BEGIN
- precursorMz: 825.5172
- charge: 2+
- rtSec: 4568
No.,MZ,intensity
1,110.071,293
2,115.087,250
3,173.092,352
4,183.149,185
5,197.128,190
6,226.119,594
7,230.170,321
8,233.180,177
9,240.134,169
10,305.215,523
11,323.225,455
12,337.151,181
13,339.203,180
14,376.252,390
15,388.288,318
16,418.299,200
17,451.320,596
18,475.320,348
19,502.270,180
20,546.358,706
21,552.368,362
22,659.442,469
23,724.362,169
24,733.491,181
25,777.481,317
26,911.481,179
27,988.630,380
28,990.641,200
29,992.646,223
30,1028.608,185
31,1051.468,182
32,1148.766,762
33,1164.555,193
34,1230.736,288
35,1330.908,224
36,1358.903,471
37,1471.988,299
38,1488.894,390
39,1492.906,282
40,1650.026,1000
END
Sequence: (tmtpro)-AVALGK(tmtpro)PILC(cam)
How sure: confident, 99%
Modified residues: a TMTpro tag on the N-terminus, a TMTpro tag on K6 and carbamidomethylation on C10
Monoisotopic mass: 1649.0195 Da
Error: +0.2 ppm
Intensity explained: 40%
Backbone bonds with an ion: 7 of 9
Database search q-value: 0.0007
Species: Rattus norvegicus
Peptide ends: one end was not made by the enzyme
Order not fixed by the main ion series: G5-K6, P7-I8
Assignments: 1650.026 = precursor, 1148.766 = b(6), 546.358 = b(3), 305.215 = tag ion, 1358.903 = b(8), 659.442 = b(4), 376.252 = b(1), 475.320 = b(2), 1471.988 = b(9), 1330.908 = a(8), 502.270 = y(4)

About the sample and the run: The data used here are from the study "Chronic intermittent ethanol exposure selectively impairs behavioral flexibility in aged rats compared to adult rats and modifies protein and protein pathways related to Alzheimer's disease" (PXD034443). The analysed material came from Rattus norvegicus. The sample: material: hippocampus; time: aged (70 weeks old at start); tmt mix: ethanol gavage and water gavage rats; fraction: 20. The digestion used trypsin. Tandem mass spectra were obtained on Q Exactive HF.